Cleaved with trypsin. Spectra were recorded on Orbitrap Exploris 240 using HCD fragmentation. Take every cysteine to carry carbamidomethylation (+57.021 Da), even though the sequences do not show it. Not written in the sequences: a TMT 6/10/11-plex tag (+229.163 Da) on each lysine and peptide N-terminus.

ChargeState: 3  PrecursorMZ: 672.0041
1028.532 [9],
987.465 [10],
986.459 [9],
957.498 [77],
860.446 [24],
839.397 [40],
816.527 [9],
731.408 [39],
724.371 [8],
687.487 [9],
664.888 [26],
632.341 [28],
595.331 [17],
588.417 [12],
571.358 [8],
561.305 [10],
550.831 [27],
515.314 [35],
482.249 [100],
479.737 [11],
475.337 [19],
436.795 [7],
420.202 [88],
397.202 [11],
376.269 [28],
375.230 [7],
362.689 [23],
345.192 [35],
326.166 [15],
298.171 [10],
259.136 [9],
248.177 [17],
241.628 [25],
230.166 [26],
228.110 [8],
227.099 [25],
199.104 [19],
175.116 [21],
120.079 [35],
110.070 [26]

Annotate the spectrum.
110.070 (imm(H)) | 120.079 (imm(F)) | 175.116 (y1) | 199.104 (int. PE-CO) | 227.099 (int. PE) | 230.166 (whole tag) | 241.628 (b2++) | 259.136 (y2-NH3) | 298.171 (b3++) | 326.166 (int. PEV) | 345.192 (b1) | 362.689 (b4++) | 375.230 (y3) | 397.202 (int. APEV) | 420.202 (b5++) | 482.249 (b2) | 561.305 (y4) | 595.331 (b3) | 632.341 (y5) | 724.371 (b4) | 731.408 (y6) | 839.397 (b5) | 860.446 (y7) | 957.498 (y8) | 986.459 (b6) | 987.465 (b6 iso1) | 1028.532 (y9)

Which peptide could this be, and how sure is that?
N[Deamidated]HIEDFAPEVAWVTR, 99%

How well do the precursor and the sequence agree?
That is an error of -12.6 ppm, since the calculated m/z is 672.0126.

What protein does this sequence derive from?
Bifunctional glutamate/proline--tRNA ligase (Eprs1, Q8CGC7), residues 1092 to 1106.

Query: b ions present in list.
b1, b2, b3, b4, b5 and b6.